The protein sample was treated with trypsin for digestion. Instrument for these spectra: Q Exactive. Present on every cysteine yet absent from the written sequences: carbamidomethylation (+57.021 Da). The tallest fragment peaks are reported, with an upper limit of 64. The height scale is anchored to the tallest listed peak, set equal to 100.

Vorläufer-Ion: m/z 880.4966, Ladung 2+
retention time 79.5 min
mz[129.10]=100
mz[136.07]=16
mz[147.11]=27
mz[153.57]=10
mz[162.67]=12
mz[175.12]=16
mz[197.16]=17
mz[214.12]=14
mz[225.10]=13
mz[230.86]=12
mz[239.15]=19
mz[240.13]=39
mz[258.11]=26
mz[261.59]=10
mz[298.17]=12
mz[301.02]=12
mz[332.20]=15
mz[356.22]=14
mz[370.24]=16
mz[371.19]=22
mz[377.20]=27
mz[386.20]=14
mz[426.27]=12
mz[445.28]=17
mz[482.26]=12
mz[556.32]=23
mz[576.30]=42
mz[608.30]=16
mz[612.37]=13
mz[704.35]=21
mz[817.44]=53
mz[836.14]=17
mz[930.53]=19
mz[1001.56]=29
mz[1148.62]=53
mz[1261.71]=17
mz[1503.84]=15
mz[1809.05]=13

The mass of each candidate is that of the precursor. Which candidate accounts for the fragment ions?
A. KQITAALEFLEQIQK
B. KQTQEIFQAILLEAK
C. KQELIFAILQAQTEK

Candidate C.

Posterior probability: 99%
Assignments: 129.10 y(1)-H2O, 147.11 y(1), 239.15 b(2)-H2O, 240.13 b(2)-NH3, 258.11 int. QE, 332.20 int. IFA, 371.19 int. QEL, 377.20 y(3), 386.20 b(3), 426.27 int. AILQ, 445.28 int. LIFA, 482.26 b(4)-NH3, 576.30 y(5), 612.37 b(5), 704.35 y(6), 817.44 y(7), 930.53 y(8), 1001.56 y(9), 1148.62 y(10), 1261.71 y(11), 1503.84 y(13)